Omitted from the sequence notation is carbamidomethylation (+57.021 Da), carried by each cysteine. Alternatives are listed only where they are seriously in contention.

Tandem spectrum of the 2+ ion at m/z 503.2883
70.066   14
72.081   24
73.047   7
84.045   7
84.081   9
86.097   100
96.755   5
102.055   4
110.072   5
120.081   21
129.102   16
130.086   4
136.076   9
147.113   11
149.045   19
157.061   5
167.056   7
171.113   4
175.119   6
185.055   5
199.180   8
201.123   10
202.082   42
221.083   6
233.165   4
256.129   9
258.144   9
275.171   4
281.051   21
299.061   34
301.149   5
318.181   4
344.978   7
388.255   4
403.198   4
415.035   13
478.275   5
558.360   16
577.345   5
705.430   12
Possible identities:
- SNVFGLLQK: high
Mods: none; Share of listed intensity explained: 59%; Cleavages seen: 6 of 8; Protein match: Calponin-homology (CH) domain-containing protein (TRIADDRAFT_61380, B3SAU1); Position in protein: 1313-1321; Neutral mass: 1004.562 Da; Order not fixed by the main ion series: S1-N2, G5-L6
Assignments: immonium V (72.08), immonium Q-NH3 (84.05), immonium K-NH3 (84.08), immonium L/I (86.10), immonium F (120.08), y1-H2O (129.10), y1-NH3 (130.09), y1 (147.11), internal GL (171.11), b2-NH3 (185.06), b2 (202.08), y2-NH3 (258.14), y2 (275.17), b3 (301.15), internal FGL (318.18), y3 (388.26), y5 (558.36), y6 (705.43)

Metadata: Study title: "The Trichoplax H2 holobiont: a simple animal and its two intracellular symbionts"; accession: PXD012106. The sample was obtained from Trichoplax sp. H2. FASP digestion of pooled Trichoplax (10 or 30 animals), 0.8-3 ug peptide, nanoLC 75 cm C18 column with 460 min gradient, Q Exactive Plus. The sample: material: whole animals. The protease used was trypsin. Peptides were fragmented with HCD.